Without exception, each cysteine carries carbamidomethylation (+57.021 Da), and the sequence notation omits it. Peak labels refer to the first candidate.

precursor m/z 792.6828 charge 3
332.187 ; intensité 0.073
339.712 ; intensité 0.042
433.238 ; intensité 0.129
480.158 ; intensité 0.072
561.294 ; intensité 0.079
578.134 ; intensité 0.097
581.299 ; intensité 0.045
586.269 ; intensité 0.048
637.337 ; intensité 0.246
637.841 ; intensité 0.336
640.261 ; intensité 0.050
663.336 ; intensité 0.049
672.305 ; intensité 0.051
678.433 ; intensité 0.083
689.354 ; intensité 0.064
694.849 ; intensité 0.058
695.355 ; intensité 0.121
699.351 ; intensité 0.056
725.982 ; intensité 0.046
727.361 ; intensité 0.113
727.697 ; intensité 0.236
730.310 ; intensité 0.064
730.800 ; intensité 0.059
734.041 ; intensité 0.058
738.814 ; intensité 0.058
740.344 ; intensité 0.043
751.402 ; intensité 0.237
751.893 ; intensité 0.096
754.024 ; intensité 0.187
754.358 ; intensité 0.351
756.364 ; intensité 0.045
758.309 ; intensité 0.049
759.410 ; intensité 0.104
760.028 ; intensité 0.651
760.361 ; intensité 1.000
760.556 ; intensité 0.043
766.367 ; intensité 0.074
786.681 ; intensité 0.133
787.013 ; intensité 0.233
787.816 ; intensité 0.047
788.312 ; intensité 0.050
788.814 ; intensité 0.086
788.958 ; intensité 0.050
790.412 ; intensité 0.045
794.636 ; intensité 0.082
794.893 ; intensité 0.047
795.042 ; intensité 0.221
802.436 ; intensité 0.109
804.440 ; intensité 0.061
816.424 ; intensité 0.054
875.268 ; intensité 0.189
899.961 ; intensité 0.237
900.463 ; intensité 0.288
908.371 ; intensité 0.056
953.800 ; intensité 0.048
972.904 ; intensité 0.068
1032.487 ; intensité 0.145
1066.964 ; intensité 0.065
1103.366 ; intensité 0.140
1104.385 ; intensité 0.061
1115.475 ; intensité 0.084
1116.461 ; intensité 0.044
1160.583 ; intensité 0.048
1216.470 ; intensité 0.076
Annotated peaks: y3 332.187, y4 433.238, b4-98 480.158, y5 561.294, b4 578.134, y11^2 637.337, y11^2 iso1 637.841, y6 689.354, y12^2 694.849, b13-98^2 738.814, y13^2 751.402, parent-98^3 760.028, parent-98^3 iso1 760.361, parent-18^3 786.681, parent-17^3 787.013, b13^2 787.816, b13^2 iso1 788.312, b13^2 iso2 788.814, y7 802.436, b7 875.268, y16^2 899.961, y16^2 iso1 900.463, b15^2 908.371, y9 1032.487, b9 1103.366, b19^2 1115.475, y10 1160.583, b10 1216.470
Peptide candidates: {"RS(ph)SS(ph)PAELDLKDDLQQTQGK": "55%", "RSS(ph)S(ph)PAELDLKDDLQQTQGK": "30%", "RS(ph)S(ph)SPAELDLKDDLQQTQGK": "10%"}
Protein: Ral GTPase-activating protein subunit alpha-2 (RALGAPA2, Q2PPJ7) | Observed mass: 2375.027 Da

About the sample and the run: Sample origin: Homo sapiens. The peptides come from proteins digested with trypsin. Acquired on autoflex.